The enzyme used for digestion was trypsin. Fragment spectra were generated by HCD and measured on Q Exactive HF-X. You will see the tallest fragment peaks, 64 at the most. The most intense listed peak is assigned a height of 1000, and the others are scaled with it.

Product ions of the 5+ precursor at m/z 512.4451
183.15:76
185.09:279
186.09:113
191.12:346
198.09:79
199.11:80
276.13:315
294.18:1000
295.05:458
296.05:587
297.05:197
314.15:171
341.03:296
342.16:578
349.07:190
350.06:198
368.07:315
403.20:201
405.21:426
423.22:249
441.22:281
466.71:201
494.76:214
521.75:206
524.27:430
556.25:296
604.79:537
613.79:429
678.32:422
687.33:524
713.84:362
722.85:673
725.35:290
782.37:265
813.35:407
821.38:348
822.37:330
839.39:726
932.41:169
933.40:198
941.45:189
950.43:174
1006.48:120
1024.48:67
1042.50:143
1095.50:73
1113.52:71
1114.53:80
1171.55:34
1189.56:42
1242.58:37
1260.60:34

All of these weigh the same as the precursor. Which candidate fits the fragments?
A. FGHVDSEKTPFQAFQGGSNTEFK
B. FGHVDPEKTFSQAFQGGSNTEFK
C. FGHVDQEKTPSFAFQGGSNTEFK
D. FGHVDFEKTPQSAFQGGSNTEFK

It is C, FGHVDQEKTPSFAFQGGSNTEFK. b and y ion matches: 12 for A, 12 for B, 16 for C and 12 for D.

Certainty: almost certain
Ion assignments: y(2) +FK = 294.18; y(3) +E = 423.22; y(4) +T = 524.27; y(6) +SN = 725.35; y(7) +G = 782.37; y(8) +G = 839.39; b(3) +FGH = 342.16; b(4) +V = 441.22; b(5) +D = 556.25; b(7) +QE = 813.35; b(8) +K = 941.45; b(9) +T = 1042.50; b(9)^2 = 521.75; b(11)^2 +PS = 613.79; b(12)^2 +F = 687.33; b(13)^2 +A = 722.85; y(3)-18 = 405.21; y(8)-18 = 821.38; y(8)-17 = 822.37; y(9)-17 = 950.43; b(9)-18 = 1024.48; b(11)-18^2 = 604.79; b(12)-18^2 = 678.32; b(13)-18^2 = 713.84; int(PS) = 185.09; int(QG) = 186.09; int(TP) = 199.11; int(FQ) = 276.13; int(PSFA) = 403.20